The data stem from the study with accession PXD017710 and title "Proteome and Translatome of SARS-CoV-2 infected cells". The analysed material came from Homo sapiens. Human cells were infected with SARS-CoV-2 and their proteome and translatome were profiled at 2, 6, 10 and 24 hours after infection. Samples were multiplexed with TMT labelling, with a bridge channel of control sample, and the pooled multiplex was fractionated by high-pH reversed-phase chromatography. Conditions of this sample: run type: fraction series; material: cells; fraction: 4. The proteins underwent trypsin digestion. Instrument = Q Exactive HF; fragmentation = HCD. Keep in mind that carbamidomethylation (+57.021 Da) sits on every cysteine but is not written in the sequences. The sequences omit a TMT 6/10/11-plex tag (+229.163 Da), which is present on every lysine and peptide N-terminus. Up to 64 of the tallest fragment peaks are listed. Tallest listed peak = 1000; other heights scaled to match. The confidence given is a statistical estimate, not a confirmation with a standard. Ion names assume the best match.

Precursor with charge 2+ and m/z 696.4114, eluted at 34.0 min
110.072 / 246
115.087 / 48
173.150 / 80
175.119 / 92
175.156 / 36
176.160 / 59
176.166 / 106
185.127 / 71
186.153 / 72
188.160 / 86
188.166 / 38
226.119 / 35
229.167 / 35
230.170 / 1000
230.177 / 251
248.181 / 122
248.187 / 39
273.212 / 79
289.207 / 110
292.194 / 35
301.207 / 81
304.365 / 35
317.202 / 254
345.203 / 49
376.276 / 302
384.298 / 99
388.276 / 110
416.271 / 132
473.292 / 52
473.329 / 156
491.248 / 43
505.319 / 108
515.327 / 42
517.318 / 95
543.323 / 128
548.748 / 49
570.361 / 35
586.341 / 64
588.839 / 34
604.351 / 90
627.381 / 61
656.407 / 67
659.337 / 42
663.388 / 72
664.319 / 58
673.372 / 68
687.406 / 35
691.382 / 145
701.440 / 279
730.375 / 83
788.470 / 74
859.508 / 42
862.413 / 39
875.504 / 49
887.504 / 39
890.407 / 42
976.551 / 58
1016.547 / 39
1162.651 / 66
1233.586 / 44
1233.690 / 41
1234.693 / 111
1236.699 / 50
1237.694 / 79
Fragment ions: y1 = 376.276, y2 = 505.319, y4 = 701.440, y5 = 788.470, y6 = 875.504, y7 = 976.551, b1 = 317.202, b2 = 416.271, b3 = 517.318, b4 = 604.351, b5 = 691.382, b7 = 887.504, b8 = 1016.547, b4-18 = 586.341, b5-18 = 673.372, a1 = 289.207, a2 = 388.276, a5 = 663.388, a7 = 859.508, p-18(2+) = 687.406, whole tag = 230.170
Proposed sequence: SVTSSPVEK, 0.99
Formula: C55[13C]8H108N12[15N]2O20 | Theoretical neutral mass: 1390.8073 Da | Precursor mass error: +0.7 ppm | Bonds covered: 7 of 8 | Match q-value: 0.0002 | Organism: Homo sapiens | Observed mass: 1390.808 Da | Stretches of unproven order: P6-V7